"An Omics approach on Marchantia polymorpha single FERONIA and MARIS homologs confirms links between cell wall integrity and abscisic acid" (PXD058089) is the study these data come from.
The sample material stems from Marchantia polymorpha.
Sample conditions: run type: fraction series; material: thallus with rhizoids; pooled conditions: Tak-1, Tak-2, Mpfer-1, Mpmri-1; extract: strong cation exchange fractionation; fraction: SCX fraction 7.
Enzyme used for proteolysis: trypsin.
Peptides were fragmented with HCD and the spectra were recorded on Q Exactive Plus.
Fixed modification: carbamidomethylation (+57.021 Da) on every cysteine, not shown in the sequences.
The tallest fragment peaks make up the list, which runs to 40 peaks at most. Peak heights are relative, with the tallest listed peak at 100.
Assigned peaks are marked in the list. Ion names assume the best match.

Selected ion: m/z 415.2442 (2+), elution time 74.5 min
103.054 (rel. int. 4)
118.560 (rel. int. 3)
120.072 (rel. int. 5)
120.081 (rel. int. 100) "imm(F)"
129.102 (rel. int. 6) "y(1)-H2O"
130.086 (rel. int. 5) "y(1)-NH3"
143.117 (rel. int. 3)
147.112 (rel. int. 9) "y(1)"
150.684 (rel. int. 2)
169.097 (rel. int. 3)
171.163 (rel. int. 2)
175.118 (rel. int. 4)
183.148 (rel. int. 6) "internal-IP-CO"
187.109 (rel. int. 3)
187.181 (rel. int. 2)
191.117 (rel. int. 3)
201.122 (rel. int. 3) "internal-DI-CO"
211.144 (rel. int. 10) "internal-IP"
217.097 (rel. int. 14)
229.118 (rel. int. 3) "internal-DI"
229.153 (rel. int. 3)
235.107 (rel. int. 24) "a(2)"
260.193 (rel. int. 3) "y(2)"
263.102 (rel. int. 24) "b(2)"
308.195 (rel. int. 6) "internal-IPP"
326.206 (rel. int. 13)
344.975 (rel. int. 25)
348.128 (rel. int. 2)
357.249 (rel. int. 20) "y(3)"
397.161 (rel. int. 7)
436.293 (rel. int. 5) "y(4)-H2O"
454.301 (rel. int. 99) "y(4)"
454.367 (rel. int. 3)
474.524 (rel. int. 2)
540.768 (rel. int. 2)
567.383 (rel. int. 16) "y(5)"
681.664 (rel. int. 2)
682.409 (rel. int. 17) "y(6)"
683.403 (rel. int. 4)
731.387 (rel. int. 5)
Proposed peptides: {"FDIPPLK": 0.99}
Elemental formula: C41H64N8O10
Calculated monoisotopic mass: 828.4745 Da
Error: -0.8 ppm
Share of listed intensity explained: 75%
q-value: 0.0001
From protein: BTB domain-containing protein (AXG93_4542s1420, A0A176W250)
Protein's organism: Marchantia polymorpha
Precursor neutral mass: 828.474 Da
Stretches of unproven order: none